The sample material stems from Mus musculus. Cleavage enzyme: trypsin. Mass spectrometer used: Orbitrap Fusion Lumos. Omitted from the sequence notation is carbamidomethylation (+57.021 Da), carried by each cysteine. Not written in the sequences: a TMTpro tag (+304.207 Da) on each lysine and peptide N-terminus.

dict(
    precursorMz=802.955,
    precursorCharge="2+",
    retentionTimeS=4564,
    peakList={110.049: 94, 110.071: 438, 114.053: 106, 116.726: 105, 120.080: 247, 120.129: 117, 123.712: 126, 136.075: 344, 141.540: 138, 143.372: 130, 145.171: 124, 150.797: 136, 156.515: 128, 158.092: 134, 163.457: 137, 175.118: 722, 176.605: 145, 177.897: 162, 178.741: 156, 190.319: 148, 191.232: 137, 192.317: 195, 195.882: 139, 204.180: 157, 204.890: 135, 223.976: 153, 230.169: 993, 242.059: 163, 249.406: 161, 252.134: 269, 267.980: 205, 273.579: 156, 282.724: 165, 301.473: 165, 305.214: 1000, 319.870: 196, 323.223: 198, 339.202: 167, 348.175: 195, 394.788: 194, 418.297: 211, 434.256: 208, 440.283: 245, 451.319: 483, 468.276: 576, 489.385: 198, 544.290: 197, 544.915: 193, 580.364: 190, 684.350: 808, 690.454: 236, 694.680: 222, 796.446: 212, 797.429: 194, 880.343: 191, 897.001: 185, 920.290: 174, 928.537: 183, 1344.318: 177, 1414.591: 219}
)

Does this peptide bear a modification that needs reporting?
No modification to report.

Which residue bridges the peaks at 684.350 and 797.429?
The observed gap, 113.079, agrees with the residue mass of leucine or isoleucine (L/I), 113.084.

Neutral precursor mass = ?
1603.895 Da, the result of (m/z minus 1.00728) times 2.

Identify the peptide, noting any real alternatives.
YTDLVEEK (fairly high)

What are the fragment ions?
[(136.075, "immonium Y"), (305.214, "whole tag"), (440.283, "a1"), (451.319, "y1"), (468.276, "b1"), (580.364, "y2"), (684.350, "b3"), (797.429, "b4")]

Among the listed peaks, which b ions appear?
b1, b3 and b4.